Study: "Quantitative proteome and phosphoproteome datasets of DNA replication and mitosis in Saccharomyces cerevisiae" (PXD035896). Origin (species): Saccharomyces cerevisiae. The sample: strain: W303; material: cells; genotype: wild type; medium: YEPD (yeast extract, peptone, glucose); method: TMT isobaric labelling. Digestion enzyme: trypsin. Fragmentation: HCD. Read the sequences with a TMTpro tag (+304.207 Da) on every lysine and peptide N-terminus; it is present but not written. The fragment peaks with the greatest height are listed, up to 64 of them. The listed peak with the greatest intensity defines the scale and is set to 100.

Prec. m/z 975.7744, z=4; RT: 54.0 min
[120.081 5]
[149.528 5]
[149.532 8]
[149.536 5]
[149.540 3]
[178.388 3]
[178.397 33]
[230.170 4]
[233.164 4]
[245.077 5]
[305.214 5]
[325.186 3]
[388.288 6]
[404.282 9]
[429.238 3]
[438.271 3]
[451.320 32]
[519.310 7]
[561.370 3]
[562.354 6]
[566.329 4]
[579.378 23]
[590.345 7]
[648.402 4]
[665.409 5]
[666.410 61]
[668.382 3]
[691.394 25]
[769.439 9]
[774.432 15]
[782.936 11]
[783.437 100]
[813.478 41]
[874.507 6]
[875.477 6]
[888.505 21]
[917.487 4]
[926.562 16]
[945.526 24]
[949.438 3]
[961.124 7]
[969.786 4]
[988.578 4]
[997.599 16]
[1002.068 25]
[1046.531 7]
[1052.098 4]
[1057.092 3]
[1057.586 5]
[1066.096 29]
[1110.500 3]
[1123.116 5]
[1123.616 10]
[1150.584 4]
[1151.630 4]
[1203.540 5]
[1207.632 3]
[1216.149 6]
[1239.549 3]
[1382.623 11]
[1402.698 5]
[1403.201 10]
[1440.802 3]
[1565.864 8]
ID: VDATPEESKPINLQNGEEDEVALFSQK (99%)
PTMs: only the fixed ones | Elemental formula: C152[13C]21H278N36[15N]6O58 | Error: +1.6 ppm | Share of listed intensity explained: 78% | Observed mass: 3899.068 Da | Order not fixed by the main ion series: P5-E6, S8-K9, P10-I11, E18-E20
Fragment annotation: 451.320 y1, 579.378 y2, 666.410 y3, 813.478 y4, 926.562 y5, 997.599 y6, 404.282 b1, 519.310 b2, 590.345 b3, 691.394 b4, 917.487 b6, 1046.531 b7, 1565.864 b9, 783.437 b9(2+), 888.505 b11(2+), 945.526 b12(2+), 1002.068 b13(2+), 1066.096 b14(2+), 1123.116 b15(2+), 1151.630 b16(2+), 1216.149 b17(2+), 1402.698 b20(2+), 561.370 y2-H2O, 648.402 y3-H2O, 774.432 b9-H2O(2+), 1057.092 b14-H2O(2+), 1057.586 b14-NH3(2+), 1207.632 b17-NH3(2+), 562.354 a3, 245.077 internal ED, 325.186 internal PIN, 438.271 internal PINL, 566.329 internal PINLQ, 875.477 internal PEESK, 120.081 imm. F, 305.214 cleaved tag, 1123.616 b15(2+) iso1, 1403.201 b20(2+) iso1